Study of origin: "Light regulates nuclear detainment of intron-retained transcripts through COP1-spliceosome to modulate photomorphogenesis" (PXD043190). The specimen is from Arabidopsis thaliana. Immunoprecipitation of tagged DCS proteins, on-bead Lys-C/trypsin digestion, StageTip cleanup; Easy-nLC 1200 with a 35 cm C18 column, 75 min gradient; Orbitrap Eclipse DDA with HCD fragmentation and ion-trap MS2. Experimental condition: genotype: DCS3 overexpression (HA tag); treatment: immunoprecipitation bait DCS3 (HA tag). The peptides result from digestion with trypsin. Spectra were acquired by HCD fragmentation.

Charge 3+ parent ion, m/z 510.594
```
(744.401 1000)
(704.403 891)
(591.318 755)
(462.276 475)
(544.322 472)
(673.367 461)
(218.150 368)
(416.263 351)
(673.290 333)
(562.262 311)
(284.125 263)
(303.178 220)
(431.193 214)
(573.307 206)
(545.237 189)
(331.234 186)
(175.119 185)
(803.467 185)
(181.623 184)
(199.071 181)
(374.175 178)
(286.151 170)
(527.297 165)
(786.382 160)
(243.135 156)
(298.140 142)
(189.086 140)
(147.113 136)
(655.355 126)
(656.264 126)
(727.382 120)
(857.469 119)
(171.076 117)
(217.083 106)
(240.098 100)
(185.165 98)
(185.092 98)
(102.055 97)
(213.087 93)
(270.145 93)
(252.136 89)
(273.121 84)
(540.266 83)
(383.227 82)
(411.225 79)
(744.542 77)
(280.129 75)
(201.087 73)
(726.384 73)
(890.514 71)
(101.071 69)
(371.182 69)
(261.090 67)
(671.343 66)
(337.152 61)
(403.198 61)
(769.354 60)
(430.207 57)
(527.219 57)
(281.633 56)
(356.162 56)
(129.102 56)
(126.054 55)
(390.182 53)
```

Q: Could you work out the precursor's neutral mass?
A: Neutral mass: 1528.760 Da; formula: (m/z − 1.00728) × 3.

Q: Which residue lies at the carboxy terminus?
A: Arginine (R)

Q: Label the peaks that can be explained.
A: {"175.12": "y1 +R", "303.18": "y2 +Q", "416.26": "y3 +L", "544.32": "y4 +Q", "673.37": "y5 +E", "744.40": "y6 +A", "213.09": "b2 +DP", "284.13": "b3 +A", "431.19": "b4 +F", "545.24": "b5 +N", "673.29": "b6 +Q", "786.38": "b7 +L", "286.15": "y2-NH3", "527.30": "y4-NH3", "655.36": "y5-H2O", "726.38": "y6-H2O", "727.38": "y6-NH3", "527.22": "b5-H2O", "656.26": "b6-NH3", "769.35": "b7-NH3", "185.09": "a2", "403.20": "a4", "201.09": "int(AE)", "430.21": "int(PAFN)", "101.07": "Q immonium", "102.06": "E immonium"}

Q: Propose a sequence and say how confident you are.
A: DPAFNQLAEQLQR
Match confidence: 99%
Probably mixed in: ESVLEMLAK (2+), giving y1 147.11, b2 217.08, y2 218.15, y3 331.23, y4 462.28, y5 591.32, y6 704.40, y7 803.47